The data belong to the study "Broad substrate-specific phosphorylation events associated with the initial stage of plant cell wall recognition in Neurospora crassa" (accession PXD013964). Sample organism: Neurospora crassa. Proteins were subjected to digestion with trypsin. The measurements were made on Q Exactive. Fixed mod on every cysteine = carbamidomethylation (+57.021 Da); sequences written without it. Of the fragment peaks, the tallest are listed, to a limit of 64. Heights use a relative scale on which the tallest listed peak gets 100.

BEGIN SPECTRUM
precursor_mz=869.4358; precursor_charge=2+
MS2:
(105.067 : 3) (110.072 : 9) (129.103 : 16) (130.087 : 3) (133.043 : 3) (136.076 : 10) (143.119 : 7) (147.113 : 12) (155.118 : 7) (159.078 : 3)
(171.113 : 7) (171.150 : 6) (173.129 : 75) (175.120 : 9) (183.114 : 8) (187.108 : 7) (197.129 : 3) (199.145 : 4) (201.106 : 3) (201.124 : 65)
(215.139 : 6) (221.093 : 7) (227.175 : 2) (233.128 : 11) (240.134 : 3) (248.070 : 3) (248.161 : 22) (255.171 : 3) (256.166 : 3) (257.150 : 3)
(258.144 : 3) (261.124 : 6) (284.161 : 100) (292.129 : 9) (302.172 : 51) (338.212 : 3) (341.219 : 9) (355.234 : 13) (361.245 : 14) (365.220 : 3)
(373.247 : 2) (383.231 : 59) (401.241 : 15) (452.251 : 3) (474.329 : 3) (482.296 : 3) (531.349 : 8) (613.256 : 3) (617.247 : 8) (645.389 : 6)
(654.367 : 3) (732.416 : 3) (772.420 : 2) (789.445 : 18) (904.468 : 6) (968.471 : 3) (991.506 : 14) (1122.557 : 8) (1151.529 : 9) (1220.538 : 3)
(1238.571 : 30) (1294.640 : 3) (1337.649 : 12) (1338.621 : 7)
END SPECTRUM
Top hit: SLTVVSCSDGSNGLITK
Confidence: firm, 99%
Modifications: only the fixed ones | Formula: C71H124N20O28S | Calculated monoisotopic mass: 1736.8615 Da | Backbone bonds with an ion: 15 of 16 | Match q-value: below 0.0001 | Protein match: Clock controlled protein CCG-14 (ccg-14, Q1K679) | Species: Neurospora crassa
Interpreted peaks:
y1-H2O	129.103
y1-NH3	130.087
immonium C(cam)	133.043
int. GL-CO	143.119
y1	147.113
int. GL	171.113
int. VV-CO	171.150
a2	173.129
b2-H2O	183.114
int. VS	187.108
int. LT-H2O	197.129
int. VV	199.145
b2	201.124
int. LT	215.139
int. LI	227.175
int. SC	248.070
y2	248.161
b3-H2O	284.161
b3	302.172
y3	361.245
a4	373.247
b4-H2O	383.231
b4	401.241
y4	474.329
b5-H2O	482.296
y5	531.349
y6	645.389
y7	732.416
y8-NH3	772.420
y8	789.445
y9	904.468
y10	991.506
y11	1151.529
y12	1238.571
y13	1337.649